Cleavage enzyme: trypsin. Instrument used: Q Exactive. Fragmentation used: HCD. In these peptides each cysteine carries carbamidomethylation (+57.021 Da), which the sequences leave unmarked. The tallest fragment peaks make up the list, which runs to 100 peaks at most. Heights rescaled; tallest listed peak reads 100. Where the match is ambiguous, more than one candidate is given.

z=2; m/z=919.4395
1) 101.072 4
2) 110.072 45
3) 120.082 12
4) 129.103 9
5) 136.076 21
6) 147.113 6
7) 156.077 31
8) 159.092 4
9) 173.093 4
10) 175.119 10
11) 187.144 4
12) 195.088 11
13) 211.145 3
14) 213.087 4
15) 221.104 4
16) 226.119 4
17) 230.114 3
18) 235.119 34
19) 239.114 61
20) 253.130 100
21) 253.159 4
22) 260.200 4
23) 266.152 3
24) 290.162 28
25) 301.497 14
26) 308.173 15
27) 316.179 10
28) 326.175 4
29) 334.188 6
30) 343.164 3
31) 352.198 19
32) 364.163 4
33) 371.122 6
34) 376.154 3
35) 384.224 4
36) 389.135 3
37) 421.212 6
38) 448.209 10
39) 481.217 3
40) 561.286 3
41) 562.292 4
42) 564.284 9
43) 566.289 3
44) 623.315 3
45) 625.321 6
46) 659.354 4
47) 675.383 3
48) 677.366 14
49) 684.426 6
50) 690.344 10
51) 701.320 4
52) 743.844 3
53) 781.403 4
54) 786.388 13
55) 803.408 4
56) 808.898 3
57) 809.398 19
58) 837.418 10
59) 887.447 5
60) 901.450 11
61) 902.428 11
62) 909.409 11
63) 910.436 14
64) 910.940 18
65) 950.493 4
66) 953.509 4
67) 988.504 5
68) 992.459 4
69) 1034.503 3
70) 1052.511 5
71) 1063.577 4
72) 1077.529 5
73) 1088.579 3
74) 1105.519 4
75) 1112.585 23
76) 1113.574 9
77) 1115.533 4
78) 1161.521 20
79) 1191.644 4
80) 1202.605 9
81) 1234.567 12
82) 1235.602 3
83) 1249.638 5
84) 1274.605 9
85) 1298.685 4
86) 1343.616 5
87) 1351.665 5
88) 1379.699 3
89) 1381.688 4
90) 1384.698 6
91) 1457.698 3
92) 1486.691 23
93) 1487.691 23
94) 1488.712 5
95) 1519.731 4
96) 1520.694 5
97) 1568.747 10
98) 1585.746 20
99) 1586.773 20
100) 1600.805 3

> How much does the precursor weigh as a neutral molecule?
1836.864 Da, calculated as (m/z − 1.00728) × 2.

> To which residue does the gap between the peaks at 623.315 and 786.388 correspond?
The peaks are 163.073 apart, matching tyrosine (Y) with residue mass 163.063.

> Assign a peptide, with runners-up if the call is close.
HTLPDLPYDYGALEPH
Confidence in the match: almost certain, 99%

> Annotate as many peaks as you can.
110.072  immonium H
136.076  immonium Y
156.077  y_1
211.145  int. LP
213.087  int. PD
221.104  b_2-H2O
235.119  y_2-H2O
239.114  b_2
253.130  y_2
334.188  b_3-H2O
352.198  b_3
364.163  y_3-H2O
564.284  b_5
566.289  y_5
623.315  y_6
659.354  b_6-H2O
677.366  b_6
743.844  y_13++
786.388  y_7
910.436  prec-H2O++
910.940  prec-NH3++
1034.503  b_9-H2O
1052.511  b_9
1161.521  y_10
1274.605  y_11
1343.616  b_12
1486.691  y_13
1487.691  y_13 isotope
1585.746  b_14

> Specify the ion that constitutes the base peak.
The peak at m/z 253.130 is y_2: the last 2 residues (PH), charge 1+.

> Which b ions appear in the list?
b2, b3, b5, b6, b9, b12 and b14.